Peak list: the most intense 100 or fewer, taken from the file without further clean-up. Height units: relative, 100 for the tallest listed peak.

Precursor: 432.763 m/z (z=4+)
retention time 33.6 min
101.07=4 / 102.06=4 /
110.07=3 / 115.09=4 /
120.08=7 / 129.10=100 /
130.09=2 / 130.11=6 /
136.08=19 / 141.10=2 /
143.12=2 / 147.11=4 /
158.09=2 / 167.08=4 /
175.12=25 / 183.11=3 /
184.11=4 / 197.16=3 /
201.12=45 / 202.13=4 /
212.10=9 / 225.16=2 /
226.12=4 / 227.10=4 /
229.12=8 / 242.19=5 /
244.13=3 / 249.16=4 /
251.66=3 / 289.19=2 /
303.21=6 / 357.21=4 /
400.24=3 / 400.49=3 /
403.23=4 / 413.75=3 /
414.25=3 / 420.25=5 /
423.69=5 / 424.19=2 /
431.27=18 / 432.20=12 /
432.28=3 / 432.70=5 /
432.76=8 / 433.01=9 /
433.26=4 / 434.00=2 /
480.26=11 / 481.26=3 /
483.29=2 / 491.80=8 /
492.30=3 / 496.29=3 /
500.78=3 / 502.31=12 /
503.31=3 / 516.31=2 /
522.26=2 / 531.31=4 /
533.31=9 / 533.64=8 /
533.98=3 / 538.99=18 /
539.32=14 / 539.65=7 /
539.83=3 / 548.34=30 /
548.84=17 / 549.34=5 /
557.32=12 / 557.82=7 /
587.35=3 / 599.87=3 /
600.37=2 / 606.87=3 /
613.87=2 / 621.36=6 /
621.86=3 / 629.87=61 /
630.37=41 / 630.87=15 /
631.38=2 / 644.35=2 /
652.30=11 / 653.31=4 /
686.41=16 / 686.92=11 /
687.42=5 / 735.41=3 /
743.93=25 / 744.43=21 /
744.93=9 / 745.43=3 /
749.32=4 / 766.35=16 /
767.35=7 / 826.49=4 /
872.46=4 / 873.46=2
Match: LKDLYIRPNIAQKR (firm)
PTMs: none
Formula: C78H134N24O20
Calculated monoisotopic mass: 1727.0206 Da
Explained intensity: 63%
Backbone bonds with an ion: 11 of 13
Protein match: FACT complex subunit SPT16 (SUPT16H, Q9Y5B9)
Measured neutral mass: 1727.023 Da
Fragment assignments:
629.87: y10^2
201.12: internal DL-CO
630.37: y10^2 iso1
548.34: y9^2
743.93: y12^2
175.12: y1
744.43: y12^2 iso1
136.08: Y immonium
538.99: y13^3
548.84: y9^2 iso1
686.41: y11^2
630.87: y10^2 iso2
539.32: y13^3 iso1
557.32: b9^2
502.31: y4
686.92: y11^2 iso1
212.10: internal PN
433.01: precursor^4 iso1
744.93: y12^2 iso2
229.12: internal DL
491.80: y8^2
432.76: precursor^4
539.65: y13^3 iso2
557.82: b9^2 iso1
303.21: y2
621.36: y10-NH3^2
549.34: y9^2 iso2
420.25: y10^3
242.19: b2
687.42: y11^2 iso2
826.49: y7
101.07: Q immonium
202.13: internal DL-CO iso1
357.21: b3
433.26: precursor^4 iso2
184.11: internal PN-CO
621.86: y10-NH3^2 iso1
492.30: y8^2 iso1
414.25: y3-NH3
244.13: internal KD
496.29: y12^3
413.75: y7^2
503.31: y4 iso1
539.83: y9-NH3^2
735.41: y12-NH3^2
251.66: y4^2
745.43: y12^2 iso3
631.38: y10^2 iso3
483.29: y8-NH3^2
225.16: b2-NH3
613.87: b10^2
158.09: y1-NH3

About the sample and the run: The sample was taken from Homo sapiens. Digestion was done with trypsin. For these spectra the fragmentation method was HCD.